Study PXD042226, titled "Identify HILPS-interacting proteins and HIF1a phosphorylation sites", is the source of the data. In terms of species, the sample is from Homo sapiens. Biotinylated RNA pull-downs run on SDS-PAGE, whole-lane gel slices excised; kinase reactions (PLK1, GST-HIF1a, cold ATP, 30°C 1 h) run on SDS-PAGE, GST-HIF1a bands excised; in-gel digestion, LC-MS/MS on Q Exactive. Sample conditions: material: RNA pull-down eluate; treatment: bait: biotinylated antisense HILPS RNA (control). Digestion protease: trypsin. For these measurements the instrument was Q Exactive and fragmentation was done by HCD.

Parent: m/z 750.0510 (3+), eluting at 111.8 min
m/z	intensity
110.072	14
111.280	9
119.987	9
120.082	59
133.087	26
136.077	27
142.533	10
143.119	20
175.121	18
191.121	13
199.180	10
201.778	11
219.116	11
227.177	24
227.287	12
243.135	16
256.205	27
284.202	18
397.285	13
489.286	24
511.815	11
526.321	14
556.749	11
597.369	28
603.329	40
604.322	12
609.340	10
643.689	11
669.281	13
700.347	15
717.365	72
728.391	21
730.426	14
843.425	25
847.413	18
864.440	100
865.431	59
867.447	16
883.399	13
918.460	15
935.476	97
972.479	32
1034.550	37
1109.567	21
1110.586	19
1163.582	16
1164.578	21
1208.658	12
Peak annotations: {"175.121": "y(1) +R", "489.286": "y(4) +TNV", "603.329": "y(5) +N", "717.365": "y(6) +N", "864.440": "y(7) +F", "935.476": "y(8) +A", "1034.550": "y(9) +V", "1163.582": "y(10) +E", "284.202": "b(2) +[Carbamidomethyl]-LL", "397.285": "b(3) +L", "526.321": "b(4) +E", "597.369": "b(5) +A", "728.391": "b(6) +M", "843.425": "b(7) +D", "972.479": "b(8) +E", "700.347": "y(6)-NH3", "847.413": "y(7)-NH3", "918.460": "y(8)-NH3", "143.119": "a(1)", "256.205": "a(2)", "191.121": "int AF-CO", "199.180": "int LL-CO", "219.116": "int AF", "227.177": "int LL", "243.135": "int LE", "120.082": "imm. F", "1164.578": "y(10) isotope"}
Possible identities: {"[Carbamidomethyl]-LLLEAMDELEVAFNNTNVR": "65%"}
Measured neutral mass: 2247.131 Da